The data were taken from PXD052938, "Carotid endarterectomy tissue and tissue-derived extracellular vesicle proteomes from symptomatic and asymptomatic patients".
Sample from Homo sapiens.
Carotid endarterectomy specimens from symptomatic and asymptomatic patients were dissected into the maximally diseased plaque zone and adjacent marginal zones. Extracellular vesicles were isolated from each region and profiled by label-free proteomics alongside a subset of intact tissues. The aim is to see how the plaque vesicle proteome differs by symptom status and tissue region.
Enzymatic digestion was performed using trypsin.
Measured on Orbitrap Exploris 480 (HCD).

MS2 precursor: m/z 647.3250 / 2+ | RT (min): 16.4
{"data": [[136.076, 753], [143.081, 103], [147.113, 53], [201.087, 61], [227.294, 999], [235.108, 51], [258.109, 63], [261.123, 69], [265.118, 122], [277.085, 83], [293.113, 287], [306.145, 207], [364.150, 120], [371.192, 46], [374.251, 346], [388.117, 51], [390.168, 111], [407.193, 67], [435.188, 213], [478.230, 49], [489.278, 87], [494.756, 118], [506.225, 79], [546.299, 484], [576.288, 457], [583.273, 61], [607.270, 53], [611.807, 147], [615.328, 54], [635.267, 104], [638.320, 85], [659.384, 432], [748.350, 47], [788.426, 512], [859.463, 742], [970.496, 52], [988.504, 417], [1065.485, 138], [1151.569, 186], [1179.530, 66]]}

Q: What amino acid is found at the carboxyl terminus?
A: It is lysine (K).

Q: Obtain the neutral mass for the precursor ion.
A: From (m/z − 1.00728) × 2 we get 1292.635 Da.

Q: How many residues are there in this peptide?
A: It has 12 residues.

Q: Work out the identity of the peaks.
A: 147.113 = y1 +K; 374.251 = y3 +AR; 489.278 = y4 +D; 546.299 = y5 +G; 659.384 = y6 +L; 788.426 = y7 +E; 859.463 = y8 +A; 988.504 = y9 +E; 494.756 = y9++; 1151.569 = y10 +Y; 576.288 = y10++; 611.807 = y11++ +A; 143.081 = b2 +AA; 306.145 = b3 +Y; 435.188 = b4 +E; 506.225 = b5 +A; 635.267 = b6 +E; 748.350 = b7 +L; 970.496 = y9-H2O; 407.193 = a4; 478.230 = a5; 607.270 = a6; 638.320 = prec-H2O++; 201.087 = internal-EA; 235.108 = internal-AY; 265.118 = internal-YE-CO; 293.113 = internal-YE; 364.150 = internal-AYE; 371.192 = internal-AELG; 136.076 = imm. Y

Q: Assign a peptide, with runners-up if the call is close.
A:
* AAYEAELGDARK, confident, 99%

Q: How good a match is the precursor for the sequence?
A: m/z (calc) = 647.3253; error = -0.5 ppm.

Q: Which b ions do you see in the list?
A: b2, b3, b4, b5, b6 and b7.